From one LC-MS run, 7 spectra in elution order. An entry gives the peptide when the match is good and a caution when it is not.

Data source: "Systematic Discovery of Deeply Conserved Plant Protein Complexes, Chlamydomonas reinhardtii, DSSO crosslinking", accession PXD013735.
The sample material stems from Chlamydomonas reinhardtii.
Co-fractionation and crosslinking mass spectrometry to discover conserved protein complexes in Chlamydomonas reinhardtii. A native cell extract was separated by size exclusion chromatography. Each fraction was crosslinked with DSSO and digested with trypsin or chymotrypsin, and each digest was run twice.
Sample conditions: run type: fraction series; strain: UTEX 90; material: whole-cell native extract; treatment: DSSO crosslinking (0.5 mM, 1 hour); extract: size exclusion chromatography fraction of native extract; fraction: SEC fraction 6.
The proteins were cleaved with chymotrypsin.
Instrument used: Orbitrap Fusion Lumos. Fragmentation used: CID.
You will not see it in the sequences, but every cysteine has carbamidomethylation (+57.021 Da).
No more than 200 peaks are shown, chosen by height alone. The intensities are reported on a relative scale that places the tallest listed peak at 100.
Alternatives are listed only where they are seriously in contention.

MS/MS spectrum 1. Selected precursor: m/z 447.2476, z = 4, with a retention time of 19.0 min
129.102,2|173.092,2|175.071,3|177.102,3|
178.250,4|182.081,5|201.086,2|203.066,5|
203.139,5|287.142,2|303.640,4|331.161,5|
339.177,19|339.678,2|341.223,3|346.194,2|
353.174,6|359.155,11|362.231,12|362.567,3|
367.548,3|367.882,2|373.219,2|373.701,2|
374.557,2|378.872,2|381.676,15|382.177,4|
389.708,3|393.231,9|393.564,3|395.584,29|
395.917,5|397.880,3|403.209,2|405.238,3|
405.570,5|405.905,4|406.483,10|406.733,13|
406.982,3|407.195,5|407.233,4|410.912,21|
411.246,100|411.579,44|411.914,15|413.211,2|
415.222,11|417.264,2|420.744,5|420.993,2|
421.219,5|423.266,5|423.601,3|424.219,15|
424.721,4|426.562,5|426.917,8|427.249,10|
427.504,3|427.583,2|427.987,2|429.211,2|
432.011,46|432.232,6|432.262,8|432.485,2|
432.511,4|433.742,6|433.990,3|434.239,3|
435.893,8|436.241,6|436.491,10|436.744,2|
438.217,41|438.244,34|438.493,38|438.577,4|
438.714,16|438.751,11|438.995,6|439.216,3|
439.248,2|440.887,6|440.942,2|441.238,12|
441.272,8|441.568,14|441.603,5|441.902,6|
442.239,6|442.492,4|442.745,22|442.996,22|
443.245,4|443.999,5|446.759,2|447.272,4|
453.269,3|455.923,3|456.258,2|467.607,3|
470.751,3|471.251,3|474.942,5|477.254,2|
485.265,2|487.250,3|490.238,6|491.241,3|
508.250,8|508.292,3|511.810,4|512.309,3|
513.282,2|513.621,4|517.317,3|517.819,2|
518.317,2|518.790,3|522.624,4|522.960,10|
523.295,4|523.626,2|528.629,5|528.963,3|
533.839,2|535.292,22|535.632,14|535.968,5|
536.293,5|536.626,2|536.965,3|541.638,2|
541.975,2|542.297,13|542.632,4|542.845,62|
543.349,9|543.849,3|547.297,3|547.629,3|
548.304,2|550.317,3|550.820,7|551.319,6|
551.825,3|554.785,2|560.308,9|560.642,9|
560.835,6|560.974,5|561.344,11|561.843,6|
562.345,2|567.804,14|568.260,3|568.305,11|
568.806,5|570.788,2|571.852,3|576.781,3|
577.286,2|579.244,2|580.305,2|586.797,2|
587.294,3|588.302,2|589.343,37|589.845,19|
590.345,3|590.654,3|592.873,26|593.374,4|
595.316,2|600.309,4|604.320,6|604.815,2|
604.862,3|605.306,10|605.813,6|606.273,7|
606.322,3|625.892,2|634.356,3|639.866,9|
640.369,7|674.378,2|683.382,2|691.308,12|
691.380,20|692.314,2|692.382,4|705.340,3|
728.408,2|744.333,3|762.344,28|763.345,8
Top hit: RYTSTGSKNARLRLY, 0.90
PTMs: none; Calculated monoisotopic mass: 1784.9646 Da; Bonds covered: 7 of 14
Fragment assignments: 182.081: y1, 453.269: y7^2+, 517.317: y8^2+, 560.835: y9^2+, 589.343: y10^2+, 393.231: y10^3+, 639.866: y11^2+, 426.917: y11^3+, 683.382: y12^2+, 455.923: y12^3+, 421.219: b3, 508.250: b4, 674.378: y12-18^2+, 403.209: b3-18, 490.238: b4-18, 442.745: prec-18^4+, 442.996: prec-17^4+, 393.564: y10^3+ isotope, 427.249: y11^3+ isotope, 427.583: y11^3+ 2nd isotope, 443.245: prec-17^4+ isotope, 456.258: y12^3+ isotope, 491.241: b4-18 isotope, 517.819: y8^2+ isotope, 518.317: y8^2+ 2nd isotope, 589.845: y10^2+ isotope, 590.345: y10^2+ 2nd isotope, 640.369: y11^2+ isotope

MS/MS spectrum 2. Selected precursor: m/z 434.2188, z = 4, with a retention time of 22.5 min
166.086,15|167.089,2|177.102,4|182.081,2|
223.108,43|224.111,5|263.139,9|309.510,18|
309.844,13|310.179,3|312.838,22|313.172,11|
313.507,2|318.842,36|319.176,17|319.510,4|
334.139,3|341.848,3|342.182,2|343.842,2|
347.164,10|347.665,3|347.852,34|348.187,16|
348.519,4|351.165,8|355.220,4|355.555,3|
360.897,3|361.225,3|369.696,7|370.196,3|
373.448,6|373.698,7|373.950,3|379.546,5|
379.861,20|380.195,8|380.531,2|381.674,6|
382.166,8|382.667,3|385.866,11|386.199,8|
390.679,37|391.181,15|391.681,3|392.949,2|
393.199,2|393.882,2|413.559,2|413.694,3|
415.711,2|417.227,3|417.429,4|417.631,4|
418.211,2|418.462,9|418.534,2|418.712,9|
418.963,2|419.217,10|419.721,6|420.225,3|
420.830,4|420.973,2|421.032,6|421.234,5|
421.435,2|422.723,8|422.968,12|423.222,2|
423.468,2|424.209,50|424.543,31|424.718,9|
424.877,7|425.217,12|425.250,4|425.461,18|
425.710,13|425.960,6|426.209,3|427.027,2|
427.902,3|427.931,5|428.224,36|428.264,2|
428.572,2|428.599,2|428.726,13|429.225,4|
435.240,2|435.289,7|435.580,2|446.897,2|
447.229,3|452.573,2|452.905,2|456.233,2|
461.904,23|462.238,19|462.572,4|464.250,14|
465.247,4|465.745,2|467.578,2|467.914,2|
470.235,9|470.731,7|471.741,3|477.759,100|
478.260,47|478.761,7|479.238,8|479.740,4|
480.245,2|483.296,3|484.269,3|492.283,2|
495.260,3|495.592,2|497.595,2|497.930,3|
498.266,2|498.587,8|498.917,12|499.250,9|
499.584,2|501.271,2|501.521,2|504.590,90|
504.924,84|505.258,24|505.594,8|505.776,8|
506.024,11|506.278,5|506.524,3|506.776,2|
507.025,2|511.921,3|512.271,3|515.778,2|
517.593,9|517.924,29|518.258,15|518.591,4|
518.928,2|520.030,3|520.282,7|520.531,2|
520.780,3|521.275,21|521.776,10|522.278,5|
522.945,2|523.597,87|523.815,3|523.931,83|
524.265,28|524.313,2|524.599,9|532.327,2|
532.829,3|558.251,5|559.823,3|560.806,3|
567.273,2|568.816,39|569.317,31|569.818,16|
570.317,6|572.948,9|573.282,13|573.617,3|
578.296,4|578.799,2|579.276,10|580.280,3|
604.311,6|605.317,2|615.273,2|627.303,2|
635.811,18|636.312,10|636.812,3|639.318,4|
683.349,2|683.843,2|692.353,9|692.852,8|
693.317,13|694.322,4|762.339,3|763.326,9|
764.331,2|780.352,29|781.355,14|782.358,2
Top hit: SHKRASSTVSNDIQGF, 0.99
PTMs: none; Calculated monoisotopic mass: 1732.8493 Da; Bonds covered: 9 of 15
Fragment assignments: 166.086: y1, 223.108: y2, 351.165: y3, 464.250: y4, 579.276: y5, 693.317: y6, 780.352: y7, 177.102: b3^2+, 428.224: b8^2+, 477.759: b9^2+, 318.842: b9^3+, 521.275: b10^2+, 347.852: b10^3+, 578.296: b11^2+, 385.866: b11^3+, 635.811: b12^2+, 424.209: b12^3+, 692.353: b13^2+, 461.904: b13^3+, 504.590: b14^3+, 523.597: b15^3+, 334.139: y3-17, 762.339: y7-18, 763.326: y7-17, 419.217: b8-18^2+, 512.271: b10-18^2+, 627.303: b12-17^2+, 683.349: b13-18^2+, 683.843: b13-17^2+, 167.089: y1 isotope, 224.111: y2 isotope, 319.176: b9^3+ isotope, 319.510: b9^3+ 2nd isotope, 348.187: b10^3+ isotope, 348.519: b10^3+ 2nd isotope, 386.199: b11^3+ isotope, 419.721: b8-18^2+ isotope, 420.225: b8-18^2+ 2nd isotope, 424.543: b12^3+ isotope, 424.877: b12^3+ 2nd isotope, 462.238: b13^3+ isotope, 462.572: b13^3+ 2nd isotope, 478.260: b9^2+ isotope, 478.761: b9^2+ 2nd isotope, 504.924: b14^3+ isotope, 505.258: b14^3+ 2nd isotope, 505.594: b14^3+ 3rd isotope, 521.776: b10^2+ isotope, 522.278: b10^2+ 2nd isotope, 523.931: b15^3+ isotope, 524.265: b15^3+ 2nd isotope, 524.599: b15^3+ 3rd isotope, 578.799: b11^2+ isotope, 580.280: y5 isotope, 636.312: b12^2+ isotope, 636.812: b12^2+ 2nd isotope, 692.852: b13^2+ isotope, 694.322: y6 isotope, 764.331: y7-17 isotope, 781.355: y7 isotope, 782.358: y7 2nd isotope

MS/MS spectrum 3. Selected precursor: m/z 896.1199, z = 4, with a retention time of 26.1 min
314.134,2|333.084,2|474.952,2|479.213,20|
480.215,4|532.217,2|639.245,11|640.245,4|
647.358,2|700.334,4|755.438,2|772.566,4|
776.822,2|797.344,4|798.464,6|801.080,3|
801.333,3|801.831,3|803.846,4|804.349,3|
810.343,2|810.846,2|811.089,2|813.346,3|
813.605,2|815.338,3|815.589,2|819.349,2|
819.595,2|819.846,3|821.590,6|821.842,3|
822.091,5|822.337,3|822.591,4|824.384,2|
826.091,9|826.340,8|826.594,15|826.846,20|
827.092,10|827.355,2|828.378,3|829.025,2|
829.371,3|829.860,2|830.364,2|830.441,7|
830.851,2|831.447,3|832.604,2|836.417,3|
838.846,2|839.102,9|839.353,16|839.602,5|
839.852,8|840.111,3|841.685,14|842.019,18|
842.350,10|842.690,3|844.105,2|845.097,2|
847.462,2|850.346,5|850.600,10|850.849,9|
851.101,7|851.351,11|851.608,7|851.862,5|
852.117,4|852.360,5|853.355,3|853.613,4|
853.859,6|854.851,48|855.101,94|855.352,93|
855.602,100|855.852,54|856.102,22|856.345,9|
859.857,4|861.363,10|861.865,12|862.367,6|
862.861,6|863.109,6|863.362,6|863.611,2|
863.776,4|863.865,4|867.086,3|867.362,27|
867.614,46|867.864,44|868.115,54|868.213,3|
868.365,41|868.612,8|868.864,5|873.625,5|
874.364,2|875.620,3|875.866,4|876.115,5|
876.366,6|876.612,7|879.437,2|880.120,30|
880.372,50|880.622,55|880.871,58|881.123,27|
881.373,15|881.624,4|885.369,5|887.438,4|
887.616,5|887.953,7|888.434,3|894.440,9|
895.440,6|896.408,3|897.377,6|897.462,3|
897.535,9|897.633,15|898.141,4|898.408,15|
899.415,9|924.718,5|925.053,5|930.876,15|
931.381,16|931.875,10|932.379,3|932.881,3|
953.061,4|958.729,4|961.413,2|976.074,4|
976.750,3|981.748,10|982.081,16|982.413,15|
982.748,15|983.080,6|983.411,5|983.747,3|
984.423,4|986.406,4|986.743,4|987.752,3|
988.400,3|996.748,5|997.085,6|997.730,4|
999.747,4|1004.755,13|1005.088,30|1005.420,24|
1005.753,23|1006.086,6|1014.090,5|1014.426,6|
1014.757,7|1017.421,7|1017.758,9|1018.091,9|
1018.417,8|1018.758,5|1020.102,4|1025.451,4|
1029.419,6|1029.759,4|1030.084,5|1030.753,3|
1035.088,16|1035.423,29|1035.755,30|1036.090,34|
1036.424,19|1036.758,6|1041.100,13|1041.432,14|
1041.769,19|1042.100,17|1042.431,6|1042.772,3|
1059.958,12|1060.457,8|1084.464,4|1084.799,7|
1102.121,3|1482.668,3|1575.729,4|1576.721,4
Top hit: DGCKASQM(+15.99)ASAPRTEDCVGCKRCETACPTDF, 0.90
PTMs: oxidation on M8; Calculated monoisotopic mass: 3580.4568 Da; Bonds covered: 9 of 30
Fragment assignments: 479.213: y4, 639.245: y5, 801.333: y13^2+, 930.876: y15^2+, 988.400: y16^2+, 1017.421: y26^3+, 1041.100: y27^3+, 867.362: y30^4+, 333.084: b3, 532.217: b5, 803.846: b15^2+, 861.363: b16^2+, 981.748: b26^3+, 1035.088: b27^3+, 880.120: prec-64^4+, 480.215: y4 isotope, 640.245: y5 isotope, 801.831: y13^2+ isotope, 804.349: b15^2+ isotope, 861.865: b16^2+ isotope, 862.367: b16^2+ 2nd isotope, 862.861: b16^2+ 3rd isotope, 867.614: y30^4+ isotope, 867.864: y30^4+ 2nd isotope, 868.115: y30^4+ 3rd isotope, 880.372: prec-64^4+ isotope, 880.622: prec-64^4+ 2nd isotope, 880.871: prec-64^4+ 3rd isotope, 931.381: y15^2+ isotope, 931.875: y15^2+ 2nd isotope, 932.379: y15^2+ 3rd isotope, 982.081: b26^3+ isotope, 982.413: b26^3+ 2nd isotope, 982.748: b26^3+ 3rd isotope, 1017.758: y26^3+ isotope, 1018.091: y26^3+ 2nd isotope, 1018.417: y26^3+ 3rd isotope, 1035.423: b27^3+ isotope, 1035.755: b27^3+ 2nd isotope, 1036.090: b27^3+ 3rd isotope, 1041.432: y27^3+ isotope, 1041.769: y27^3+ 2nd isotope, 1042.100: y27^3+ 3rd isotope

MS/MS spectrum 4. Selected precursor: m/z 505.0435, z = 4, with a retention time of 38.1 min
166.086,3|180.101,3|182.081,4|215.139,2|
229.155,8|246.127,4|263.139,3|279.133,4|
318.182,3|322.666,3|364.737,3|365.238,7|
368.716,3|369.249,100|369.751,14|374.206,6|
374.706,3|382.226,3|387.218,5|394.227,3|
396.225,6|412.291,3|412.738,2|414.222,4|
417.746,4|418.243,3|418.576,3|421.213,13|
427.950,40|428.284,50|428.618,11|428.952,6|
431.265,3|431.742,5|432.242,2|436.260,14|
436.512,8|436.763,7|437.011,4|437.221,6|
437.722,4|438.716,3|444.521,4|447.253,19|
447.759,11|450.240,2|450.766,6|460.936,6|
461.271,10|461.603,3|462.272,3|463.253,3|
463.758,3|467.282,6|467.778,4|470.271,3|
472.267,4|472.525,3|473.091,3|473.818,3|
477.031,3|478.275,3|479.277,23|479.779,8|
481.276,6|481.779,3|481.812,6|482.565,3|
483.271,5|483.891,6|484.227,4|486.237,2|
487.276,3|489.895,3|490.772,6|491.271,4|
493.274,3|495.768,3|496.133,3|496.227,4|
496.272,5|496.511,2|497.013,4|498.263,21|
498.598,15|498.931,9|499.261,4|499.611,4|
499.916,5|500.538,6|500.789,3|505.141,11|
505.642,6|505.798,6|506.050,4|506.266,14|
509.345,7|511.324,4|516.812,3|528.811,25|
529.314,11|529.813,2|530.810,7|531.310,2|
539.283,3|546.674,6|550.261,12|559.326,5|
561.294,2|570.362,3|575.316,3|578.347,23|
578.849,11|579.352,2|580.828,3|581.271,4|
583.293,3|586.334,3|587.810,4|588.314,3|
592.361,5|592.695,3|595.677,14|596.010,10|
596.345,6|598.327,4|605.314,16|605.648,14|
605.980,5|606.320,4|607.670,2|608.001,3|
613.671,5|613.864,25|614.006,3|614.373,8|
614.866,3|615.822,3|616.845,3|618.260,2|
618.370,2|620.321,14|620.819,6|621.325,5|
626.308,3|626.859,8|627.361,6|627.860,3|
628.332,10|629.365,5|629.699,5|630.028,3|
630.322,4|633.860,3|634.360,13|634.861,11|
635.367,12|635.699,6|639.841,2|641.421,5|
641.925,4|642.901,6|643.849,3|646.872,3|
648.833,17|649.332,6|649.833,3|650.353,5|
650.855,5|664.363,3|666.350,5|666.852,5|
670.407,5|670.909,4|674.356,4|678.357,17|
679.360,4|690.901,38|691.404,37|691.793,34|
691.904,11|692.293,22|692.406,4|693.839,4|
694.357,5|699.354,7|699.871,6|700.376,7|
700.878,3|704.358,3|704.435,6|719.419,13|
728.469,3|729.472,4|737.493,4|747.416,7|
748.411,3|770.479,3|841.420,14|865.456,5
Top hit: (+42.01)-AEHGLKIAVVGPQRTGKTL, 0.99
PTMs: acetylation on the N-terminus; Calculated monoisotopic mass: 2016.1480 Da; Bonds covered: 11 of 18
Fragment assignments: 450.766: y8^2+, 479.277: y9^2+, 528.811: y10^2+, 578.347: y11^2+, 613.864: y12^2+, 670.407: y13^2+, 546.674: y16^3+, 592.361: y17^3+, 444.521: y17^4+, 550.261: b5, 678.357: b6, 396.225: b7^2+, 431.742: b8^2+, 481.276: b9^2+, 530.810: b10^2+, 559.326: b11^2+, 595.677: b17^3+, 629.365: b18^3+, 215.139: y2-18, 470.271: y9-18^2+, 387.218: b7-18^2+, 472.267: b9-18^2+, 500.538: prec-18^4+, 500.789: prec-17^4+, 412.291: internal GLKI, 483.271: internal PQRT, 432.242: b8^2+ isotope, 479.779: y9^2+ isotope, 481.779: b9^2+ isotope, 529.314: y10^2+ isotope, 529.813: y10^2+ 2nd isotope, 531.310: b10^2+ isotope, 578.849: y11^2+ isotope, 579.352: y11^2+ 2nd isotope, 592.695: y17^3+ isotope, 596.010: b17^3+ isotope, 596.345: b17^3+ 2nd isotope, 629.699: b18^3+ isotope, 630.028: b18^3+ 2nd isotope, 670.909: y13^2+ isotope, 679.360: b6 isotope

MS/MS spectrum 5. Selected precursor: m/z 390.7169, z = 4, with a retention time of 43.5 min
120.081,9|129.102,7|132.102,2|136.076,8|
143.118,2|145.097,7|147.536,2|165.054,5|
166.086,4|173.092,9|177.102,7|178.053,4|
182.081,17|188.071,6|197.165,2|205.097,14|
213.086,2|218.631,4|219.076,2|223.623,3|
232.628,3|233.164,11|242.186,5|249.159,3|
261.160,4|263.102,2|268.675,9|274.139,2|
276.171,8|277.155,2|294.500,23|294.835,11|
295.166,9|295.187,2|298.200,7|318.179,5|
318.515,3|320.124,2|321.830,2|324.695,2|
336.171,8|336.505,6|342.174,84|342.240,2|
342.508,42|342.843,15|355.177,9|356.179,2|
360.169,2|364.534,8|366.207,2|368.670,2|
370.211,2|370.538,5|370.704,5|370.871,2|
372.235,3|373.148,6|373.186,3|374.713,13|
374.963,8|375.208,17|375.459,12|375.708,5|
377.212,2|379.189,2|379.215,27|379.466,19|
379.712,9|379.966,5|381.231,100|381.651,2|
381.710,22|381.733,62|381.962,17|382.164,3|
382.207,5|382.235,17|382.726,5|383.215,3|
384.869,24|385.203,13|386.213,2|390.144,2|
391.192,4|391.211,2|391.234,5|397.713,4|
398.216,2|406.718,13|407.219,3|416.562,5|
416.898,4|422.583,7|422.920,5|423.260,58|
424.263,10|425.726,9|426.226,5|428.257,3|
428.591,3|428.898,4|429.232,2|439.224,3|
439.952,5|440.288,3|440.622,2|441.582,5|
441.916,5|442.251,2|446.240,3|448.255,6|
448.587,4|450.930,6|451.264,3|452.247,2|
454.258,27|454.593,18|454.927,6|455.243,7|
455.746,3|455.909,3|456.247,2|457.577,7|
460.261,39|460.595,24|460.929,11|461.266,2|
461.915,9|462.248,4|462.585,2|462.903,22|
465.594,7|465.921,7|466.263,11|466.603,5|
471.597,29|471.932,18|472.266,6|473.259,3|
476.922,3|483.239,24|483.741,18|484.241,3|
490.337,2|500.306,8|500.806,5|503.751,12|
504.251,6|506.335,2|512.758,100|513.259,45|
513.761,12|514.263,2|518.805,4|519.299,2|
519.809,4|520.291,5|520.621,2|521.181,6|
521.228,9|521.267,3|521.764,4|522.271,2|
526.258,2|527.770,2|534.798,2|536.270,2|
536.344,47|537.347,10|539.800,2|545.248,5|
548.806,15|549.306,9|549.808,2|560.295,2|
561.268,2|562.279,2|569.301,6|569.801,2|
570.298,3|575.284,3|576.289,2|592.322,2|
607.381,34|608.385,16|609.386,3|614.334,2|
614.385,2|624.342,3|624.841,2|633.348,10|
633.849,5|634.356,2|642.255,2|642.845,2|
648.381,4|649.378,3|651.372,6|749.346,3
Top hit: FKTSGKYPDIKLY, 0.99
PTMs: none; Calculated monoisotopic mass: 1558.8395 Da; Bonds covered: 11 of 12
Fragment assignments: 182.081: y1, 423.260: y3, 536.344: y4, 268.675: y4^2+, 651.372: y5, 374.713: y6^2+, 520.291: y8^2+, 548.806: y9^2+, 366.207: y9^3+, 592.322: y10^2+, 642.845: y11^2+, 428.898: y11^3+, 471.597: y12^3+, 276.171: b2, 232.628: b4^2+, 521.267: b5, 406.718: b7^2+, 455.243: b8^2+, 512.758: b9^2+, 342.174: b9^3+, 569.301: b10^2+, 633.348: b11^2+, 460.261: b12^3+, 277.155: y2-18, 539.800: y9-18^2+, 446.240: b4-18, 223.623: b4-18^2+, 397.713: b7-18^2+, 503.751: b9-18^2+, 560.295: b10-18^2+, 624.342: b11-18^2+, 386.213: prec-18^4+, 520.621: prec^3+, 213.086: internal PD, 242.186: internal IK, 120.081: Imm-F, 136.076: Imm-Y, 342.508: b9^3+ isotope, 342.843: b9^3+ 2nd isotope, 398.216: b7-18^2+ isotope, 407.219: b7^2+ isotope, 424.263: y3 isotope, 429.232: y11^3+ isotope, 455.746: b8^2+ isotope, 456.247: b8^2+ 2nd isotope, 460.595: b12^3+ isotope, 460.929: b12^3+ 2nd isotope, 461.266: b12^3+ 3rd isotope, 471.932: y12^3+ isotope, 472.266: y12^3+ 2nd isotope, 504.251: b9-18^2+ isotope, 513.259: b9^2+ isotope, 513.761: b9^2+ 2nd isotope, 514.263: b9^2+ 3rd isotope, 537.347: y4 isotope, 549.306: y9^2+ isotope, 549.808: y9^2+ 2nd isotope, 569.801: b10^2+ isotope, 570.298: b10^2+ 2nd isotope, 624.841: b11-18^2+ isotope, 633.849: b11^2+ isotope, 634.356: b11^2+ 2nd isotope

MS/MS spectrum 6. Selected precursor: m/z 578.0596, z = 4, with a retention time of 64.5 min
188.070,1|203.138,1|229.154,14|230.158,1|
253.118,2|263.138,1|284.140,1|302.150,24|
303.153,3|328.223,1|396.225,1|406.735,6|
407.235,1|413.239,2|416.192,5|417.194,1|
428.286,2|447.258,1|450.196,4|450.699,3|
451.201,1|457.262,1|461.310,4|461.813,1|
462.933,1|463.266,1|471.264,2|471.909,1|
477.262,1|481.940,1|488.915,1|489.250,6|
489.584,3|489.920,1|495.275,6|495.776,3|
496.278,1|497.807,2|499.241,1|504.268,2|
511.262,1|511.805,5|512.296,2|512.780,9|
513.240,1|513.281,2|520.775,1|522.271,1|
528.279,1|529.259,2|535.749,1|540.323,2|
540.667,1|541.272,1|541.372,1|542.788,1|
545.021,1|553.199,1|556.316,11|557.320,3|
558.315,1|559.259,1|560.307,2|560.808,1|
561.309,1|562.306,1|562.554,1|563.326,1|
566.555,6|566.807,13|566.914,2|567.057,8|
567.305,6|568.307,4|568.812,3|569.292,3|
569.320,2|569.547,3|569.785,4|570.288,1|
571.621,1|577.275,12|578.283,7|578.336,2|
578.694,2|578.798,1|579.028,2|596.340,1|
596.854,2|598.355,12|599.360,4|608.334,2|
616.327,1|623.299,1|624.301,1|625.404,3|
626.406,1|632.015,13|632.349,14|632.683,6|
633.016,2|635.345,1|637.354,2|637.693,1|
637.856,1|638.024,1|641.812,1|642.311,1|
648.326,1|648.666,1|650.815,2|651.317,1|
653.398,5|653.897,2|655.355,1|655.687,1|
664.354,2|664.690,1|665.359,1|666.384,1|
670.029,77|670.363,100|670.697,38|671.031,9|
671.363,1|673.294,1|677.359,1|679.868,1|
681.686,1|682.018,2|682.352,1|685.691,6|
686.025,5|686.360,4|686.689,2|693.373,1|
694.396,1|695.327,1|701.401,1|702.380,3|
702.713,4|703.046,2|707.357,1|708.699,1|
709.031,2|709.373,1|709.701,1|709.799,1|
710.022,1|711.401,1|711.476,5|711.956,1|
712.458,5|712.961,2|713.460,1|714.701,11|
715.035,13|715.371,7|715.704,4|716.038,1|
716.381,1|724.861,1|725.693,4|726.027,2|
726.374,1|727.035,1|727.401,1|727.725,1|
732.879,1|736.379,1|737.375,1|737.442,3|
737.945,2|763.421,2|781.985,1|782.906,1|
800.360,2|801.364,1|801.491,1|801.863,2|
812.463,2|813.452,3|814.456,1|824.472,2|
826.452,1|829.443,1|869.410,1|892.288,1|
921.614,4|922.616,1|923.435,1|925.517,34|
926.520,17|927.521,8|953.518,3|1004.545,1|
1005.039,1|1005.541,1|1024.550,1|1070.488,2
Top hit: VAQHAATGKGPIAALGEHLANPW, 0.75
Fragment assignments: 302.150: y2, 416.192: y3, 923.435: y8, 736.379: b8, 637.354: b14^2+, 462.933: b15^3+, 481.940: b16^3+, 608.334: b19^3+, 632.015: b20^3+, 1004.545: b21^2+, 670.029: b21^3+, 702.380: b22^3+, 284.140: y2-18, 396.225: internal LANP, 303.153: y2 isotope, 417.194: y3 isotope, 463.266: b15^3+ isotope, 632.349: b20^3+ isotope, 632.683: b20^3+ 2nd isotope, 633.016: b20^3+ 3rd isotope, 637.856: b14^2+ isotope, 670.363: b21^3+ isotope, 670.697: b21^3+ 2nd isotope, 671.031: b21^3+ 3rd isotope, 702.713: b22^3+ isotope, 703.046: b22^3+ 2nd isotope, 1005.039: b21^2+ isotope, 1005.541: b21^2+ 2nd isotope

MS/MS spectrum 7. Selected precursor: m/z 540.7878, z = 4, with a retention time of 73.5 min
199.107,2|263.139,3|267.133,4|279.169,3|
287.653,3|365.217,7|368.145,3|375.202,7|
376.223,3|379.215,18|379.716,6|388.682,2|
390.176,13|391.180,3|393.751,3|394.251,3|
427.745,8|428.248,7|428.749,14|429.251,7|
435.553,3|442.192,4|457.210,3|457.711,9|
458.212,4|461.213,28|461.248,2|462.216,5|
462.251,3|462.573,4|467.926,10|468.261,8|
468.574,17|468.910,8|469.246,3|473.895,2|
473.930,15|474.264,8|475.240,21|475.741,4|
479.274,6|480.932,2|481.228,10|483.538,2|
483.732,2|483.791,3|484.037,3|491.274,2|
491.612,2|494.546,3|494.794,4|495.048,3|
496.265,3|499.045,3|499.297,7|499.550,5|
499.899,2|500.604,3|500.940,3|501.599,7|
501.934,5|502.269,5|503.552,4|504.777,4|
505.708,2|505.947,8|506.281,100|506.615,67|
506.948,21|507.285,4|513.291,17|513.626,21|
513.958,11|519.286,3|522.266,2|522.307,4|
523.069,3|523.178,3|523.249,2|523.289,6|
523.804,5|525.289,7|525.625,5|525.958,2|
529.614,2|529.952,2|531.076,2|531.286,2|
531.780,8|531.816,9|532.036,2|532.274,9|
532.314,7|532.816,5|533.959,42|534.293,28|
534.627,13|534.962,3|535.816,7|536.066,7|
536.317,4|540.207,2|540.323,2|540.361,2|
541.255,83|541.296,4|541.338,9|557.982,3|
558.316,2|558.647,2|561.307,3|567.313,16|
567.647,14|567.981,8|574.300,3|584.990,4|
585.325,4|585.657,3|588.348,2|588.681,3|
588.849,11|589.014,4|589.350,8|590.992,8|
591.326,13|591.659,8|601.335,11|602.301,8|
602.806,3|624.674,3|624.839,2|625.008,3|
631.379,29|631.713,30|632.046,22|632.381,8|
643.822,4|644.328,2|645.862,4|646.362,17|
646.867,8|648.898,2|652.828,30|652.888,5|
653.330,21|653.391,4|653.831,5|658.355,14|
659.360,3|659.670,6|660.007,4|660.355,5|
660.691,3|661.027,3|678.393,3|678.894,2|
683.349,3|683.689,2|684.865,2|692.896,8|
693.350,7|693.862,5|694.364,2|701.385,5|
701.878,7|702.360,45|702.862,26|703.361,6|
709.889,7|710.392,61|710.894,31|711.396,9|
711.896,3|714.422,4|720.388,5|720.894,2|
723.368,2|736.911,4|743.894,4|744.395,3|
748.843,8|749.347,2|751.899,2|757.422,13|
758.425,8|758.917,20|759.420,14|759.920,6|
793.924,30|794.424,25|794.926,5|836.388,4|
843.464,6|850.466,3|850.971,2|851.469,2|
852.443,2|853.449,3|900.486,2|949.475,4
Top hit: AFKPDVVVTEKGLSDLAAHY, 0.90
PTMs: none; Calculated monoisotopic mass: 2159.1263 Da; Bonds covered: 10 of 19
Fragment assignments: 390.176: y3, 461.213: y4, 574.300: y5, 287.653: y5^2+, 388.682: y7^2+, 602.301: y11^2+, 652.828: y12^2+, 435.553: y12^3+, 702.360: y13^2+, 468.574: y13^3+, 751.899: y14^2+, 501.599: y14^3+, 658.355: b6, 757.422: b7, 379.215: b7^2+, 428.749: b8^2+, 479.274: b9^2+, 692.896: b13^2+, 491.274: b14^3+, 793.924: b15^2+, 529.614: b15^3+, 850.466: b16^2+, 567.313: b16^3+, 590.992: b17^3+, 660.355: b19^3+, 643.822: y12-18^2+, 693.350: y13-18^2+, 428.248: internal EKGL, 379.716: b7^2+ isotope, 391.180: y3 isotope, 429.251: b8^2+ isotope, 462.216: y4 isotope, 468.910: y13^3+ isotope, 469.246: y13^3+ 2nd isotope, 491.612: b14^3+ isotope, 501.934: y14^3+ isotope, 502.269: y14^3+ 2nd isotope, 529.952: b15^3+ isotope, 567.647: b16^3+ isotope, 567.981: b16^3+ 2nd isotope, 591.326: b17^3+ isotope, 591.659: b17^3+ 2nd isotope, 602.806: y11^2+ isotope, 644.328: y12-18^2+ isotope, 653.330: y12^2+ isotope, 653.831: y12^2+ 2nd isotope, 659.360: b6 isotope, 660.691: b19^3+ isotope, 661.027: b19^3+ 2nd isotope, 702.862: y13^2+ isotope, 703.361: y13^2+ 2nd isotope, 758.425: b7 isotope, 794.424: b15^2+ isotope, 794.926: b15^2+ 2nd isotope, 850.971: b16^2+ isotope, 851.469: b16^2+ 2nd isotope